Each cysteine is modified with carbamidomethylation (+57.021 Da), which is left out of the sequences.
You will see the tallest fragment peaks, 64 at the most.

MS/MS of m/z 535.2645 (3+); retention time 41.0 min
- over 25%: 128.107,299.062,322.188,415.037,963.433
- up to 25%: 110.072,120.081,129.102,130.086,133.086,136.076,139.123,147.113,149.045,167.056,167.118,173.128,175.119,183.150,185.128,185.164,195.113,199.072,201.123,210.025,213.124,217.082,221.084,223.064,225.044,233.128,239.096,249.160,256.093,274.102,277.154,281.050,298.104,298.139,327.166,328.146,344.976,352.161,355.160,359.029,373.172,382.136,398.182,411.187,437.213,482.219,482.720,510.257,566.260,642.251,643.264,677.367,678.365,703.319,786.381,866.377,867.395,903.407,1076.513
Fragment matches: 110.072 immonium H, 120.081 immonium F, 128.107 a1, 136.076 immonium Y, 173.128 int TV-CO, 175.119 y1, 185.128 a2, 195.113 b2-H2O, 199.072 int DT-H2O, 201.123 int TV, 213.124 b2, 217.082 int DT, 256.093 int GDT-H2O, 274.102 int GDT, 322.188 y2, 328.146 b3, 352.161 y5^2, 373.172 int GDTV, 382.136 int HED, 398.182 int PYH, 411.187 b4-H2O, 437.213 y3, 482.219 y7^2, 482.720 y7^2+i, 510.257 b5-H2O, 566.260 y4, 642.251 int PYHED, 703.319 y5, 866.377 y6, 963.433 y7, 1076.513 y8
Peptide candidates:
#1 [Acetyl]-LGDTVIPYHEDFR, probability 99%
Modified residues: acetylation on the N-terminus | Formula: C73H106N18O23 | Error: +2.4 ppm | Bonds covered: 10 of 12 | Organism: Homo sapiens | Measured neutral mass: 1602.772 Da | Order not fixed by the main ion series: L1-G2, T4-V5

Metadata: The sample was obtained from Homo sapiens. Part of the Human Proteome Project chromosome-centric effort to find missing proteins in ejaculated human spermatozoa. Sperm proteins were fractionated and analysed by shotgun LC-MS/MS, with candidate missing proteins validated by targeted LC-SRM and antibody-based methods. Experimental condition: material: ejaculated spermatozoa. The proteins had been digested by trypsin. Dissociation method: HCD.